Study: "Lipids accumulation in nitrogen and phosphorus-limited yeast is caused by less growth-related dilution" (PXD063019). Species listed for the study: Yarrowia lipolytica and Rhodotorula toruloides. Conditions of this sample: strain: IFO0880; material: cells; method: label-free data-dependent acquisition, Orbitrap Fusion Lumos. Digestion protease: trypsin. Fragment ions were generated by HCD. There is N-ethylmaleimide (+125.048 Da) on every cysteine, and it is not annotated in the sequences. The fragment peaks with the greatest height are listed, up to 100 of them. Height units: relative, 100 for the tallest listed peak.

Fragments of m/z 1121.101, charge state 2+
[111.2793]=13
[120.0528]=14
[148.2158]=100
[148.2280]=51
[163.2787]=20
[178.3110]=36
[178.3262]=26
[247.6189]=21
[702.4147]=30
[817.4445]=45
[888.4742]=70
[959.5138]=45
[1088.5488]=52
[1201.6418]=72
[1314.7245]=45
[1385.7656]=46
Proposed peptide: VISLDAEQALLEAADGAQVTVK
Match probability: 0.90
Other candidates: -
Monoisotopic mass: 2240.1900 Da | Stretches of unproven order: V1-Q8, G16-K22
Fragment assignments: 702.4147: y7; 817.4445: y8; 888.4742: y9; 959.5138: y10; 1088.5488: y11; 1201.6418: y12; 1314.7245: y13; 1385.7656: y14